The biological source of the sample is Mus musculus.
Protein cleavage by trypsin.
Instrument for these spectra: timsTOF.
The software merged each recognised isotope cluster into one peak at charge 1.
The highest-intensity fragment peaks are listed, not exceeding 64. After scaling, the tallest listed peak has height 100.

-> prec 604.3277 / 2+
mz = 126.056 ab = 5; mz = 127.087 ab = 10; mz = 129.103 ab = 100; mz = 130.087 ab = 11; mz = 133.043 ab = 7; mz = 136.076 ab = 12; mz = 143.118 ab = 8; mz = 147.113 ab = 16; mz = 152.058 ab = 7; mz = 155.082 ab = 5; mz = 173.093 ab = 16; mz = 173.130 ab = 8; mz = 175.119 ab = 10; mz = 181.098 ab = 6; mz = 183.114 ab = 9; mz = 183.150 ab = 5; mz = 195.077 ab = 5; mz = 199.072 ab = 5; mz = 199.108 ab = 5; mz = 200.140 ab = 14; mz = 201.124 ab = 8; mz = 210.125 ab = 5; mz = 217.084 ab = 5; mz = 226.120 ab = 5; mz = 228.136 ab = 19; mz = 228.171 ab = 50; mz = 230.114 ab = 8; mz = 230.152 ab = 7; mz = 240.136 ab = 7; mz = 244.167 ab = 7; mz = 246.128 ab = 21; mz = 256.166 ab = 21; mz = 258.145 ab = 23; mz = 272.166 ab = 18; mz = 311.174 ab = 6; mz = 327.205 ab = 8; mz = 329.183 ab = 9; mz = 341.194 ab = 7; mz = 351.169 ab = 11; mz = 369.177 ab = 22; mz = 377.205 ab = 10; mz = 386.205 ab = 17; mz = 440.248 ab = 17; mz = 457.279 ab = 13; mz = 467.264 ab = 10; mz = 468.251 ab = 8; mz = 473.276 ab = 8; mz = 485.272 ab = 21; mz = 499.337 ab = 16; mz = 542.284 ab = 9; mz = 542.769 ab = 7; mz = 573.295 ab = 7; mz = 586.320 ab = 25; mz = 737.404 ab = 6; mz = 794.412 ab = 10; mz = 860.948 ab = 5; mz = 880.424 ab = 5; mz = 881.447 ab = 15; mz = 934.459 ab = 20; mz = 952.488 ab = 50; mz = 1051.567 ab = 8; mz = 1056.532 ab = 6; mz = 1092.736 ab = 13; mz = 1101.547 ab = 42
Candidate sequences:
1) [Carbamidomethyl]-VVASGPGLEHGK, 0.80
Fragment assignments:
ion	m/z
y1	147.11
y3	341.19
y7	737.40
y8	794.41
y9	881.45
y10	952.49
y11	1051.57
b2	256.17
b3	327.21
y1-NH3	130.09
y10-H2O	934.46
a1	129.10
a2	228.17
int VAS-H2O	240.14
int VAS	258.15